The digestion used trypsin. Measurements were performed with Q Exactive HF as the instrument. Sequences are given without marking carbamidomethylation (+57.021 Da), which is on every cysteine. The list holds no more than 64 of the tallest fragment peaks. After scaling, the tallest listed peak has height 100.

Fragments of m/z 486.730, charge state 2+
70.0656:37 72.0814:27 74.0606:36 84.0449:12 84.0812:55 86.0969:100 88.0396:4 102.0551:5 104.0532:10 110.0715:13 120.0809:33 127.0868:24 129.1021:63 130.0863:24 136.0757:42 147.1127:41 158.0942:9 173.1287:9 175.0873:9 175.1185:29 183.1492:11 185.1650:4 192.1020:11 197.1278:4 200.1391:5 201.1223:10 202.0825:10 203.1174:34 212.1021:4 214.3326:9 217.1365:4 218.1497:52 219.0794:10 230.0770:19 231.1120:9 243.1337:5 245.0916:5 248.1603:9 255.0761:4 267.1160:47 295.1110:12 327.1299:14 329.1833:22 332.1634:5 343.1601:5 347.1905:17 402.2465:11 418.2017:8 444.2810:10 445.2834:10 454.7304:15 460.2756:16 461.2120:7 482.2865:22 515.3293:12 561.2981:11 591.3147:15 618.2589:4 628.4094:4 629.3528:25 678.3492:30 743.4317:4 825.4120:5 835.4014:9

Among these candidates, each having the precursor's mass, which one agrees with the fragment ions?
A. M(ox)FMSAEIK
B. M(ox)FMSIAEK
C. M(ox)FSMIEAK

M(ox)FSMIEAK, candidate C. Matched fragment ions of the b and y series: 5 for A, 6 for B and 8 for C.

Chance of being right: 99%
Ion assignments: 84.0449 [immonium E-H2O]; 84.0812 [immonium K-NH3]; 86.0969 [immonium L/I]; 102.0551 [immonium E]; 104.0532 [immonium M]; 120.0809 [immonium F]; 129.1021 [y1-H2O]; 130.0863 [y1-NH3]; 147.1127 [y1]; 200.1391 [y2-H2O]; 201.1223 [y2-NH3]; 218.1497 [y2]; 231.1120 [b2-CH4SO]; 267.1160 [a2]; 295.1110 [b2]; 329.1833 [y3-H2O]; 332.1634 [internal SMI]; 347.1905 [y3]; 454.7304 [prec-CH4SO++]; 460.2756 [y4]; 591.3147 [y5]; 678.3492 [y6]; 825.4120 [y7]